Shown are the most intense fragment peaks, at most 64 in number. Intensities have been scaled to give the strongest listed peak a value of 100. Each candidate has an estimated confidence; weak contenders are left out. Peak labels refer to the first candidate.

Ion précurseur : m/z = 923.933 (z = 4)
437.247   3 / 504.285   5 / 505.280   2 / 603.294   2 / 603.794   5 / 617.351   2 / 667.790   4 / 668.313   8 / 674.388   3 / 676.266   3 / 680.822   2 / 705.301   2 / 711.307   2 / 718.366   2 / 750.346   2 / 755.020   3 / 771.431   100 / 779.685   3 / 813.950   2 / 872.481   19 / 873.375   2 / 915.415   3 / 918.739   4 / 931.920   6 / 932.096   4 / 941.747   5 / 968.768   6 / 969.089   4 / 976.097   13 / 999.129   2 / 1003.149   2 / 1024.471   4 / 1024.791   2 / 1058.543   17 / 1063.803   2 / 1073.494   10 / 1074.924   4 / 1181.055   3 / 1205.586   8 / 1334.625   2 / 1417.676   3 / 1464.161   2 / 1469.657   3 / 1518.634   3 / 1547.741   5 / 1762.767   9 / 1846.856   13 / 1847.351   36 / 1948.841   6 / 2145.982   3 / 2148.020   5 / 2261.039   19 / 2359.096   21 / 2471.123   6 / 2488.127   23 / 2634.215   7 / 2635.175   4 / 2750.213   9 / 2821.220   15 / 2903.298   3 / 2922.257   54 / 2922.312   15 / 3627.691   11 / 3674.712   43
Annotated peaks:
504.285  y(4)
617.351  y(5) +I
674.388  y(6) +G
771.431  y(7) +P
872.481  y(8) +T
1058.543  y(10) +DA
1205.586  y(11) +M[Oxidation]
603.294  y(11)²⁺
1334.625  y(12) +E
1547.741  y(14) +NV
667.790  b(10)²⁺
711.307  b(11)²⁺ +S
1762.767  b(14) +NQV
2145.982  b(18)
1073.494  b(18)²⁺
2359.096  b(20) +NV
2488.127  b(21) +E
2635.175  b(22) +M[Oxidation]
2750.213  b(23) +D
2821.220  b(24) +A
2922.312  b(25) +T
1063.803  b(28)³⁺ +PGI
1518.634  b(12)-NH3
873.375  b(14)-NH3²⁺
2471.123  b(21)-NH3
1846.856  precursor²⁺
1847.351  precursor²⁺ M+1
Call: KNHEEEM[Dioxidation]KEFSNQVVGQVNVEM[Oxidation]DATPGIDLTR [35%]
Measured neutral mass: 3691.703 Da

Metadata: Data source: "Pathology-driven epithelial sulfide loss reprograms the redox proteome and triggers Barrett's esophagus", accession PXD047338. The sample material stems from Homo sapiens. Conditions of this sample: material: esophageal biopsy. The peptides come from proteins digested with trypsin. For these measurements the instrument was timsTOF Pro 2.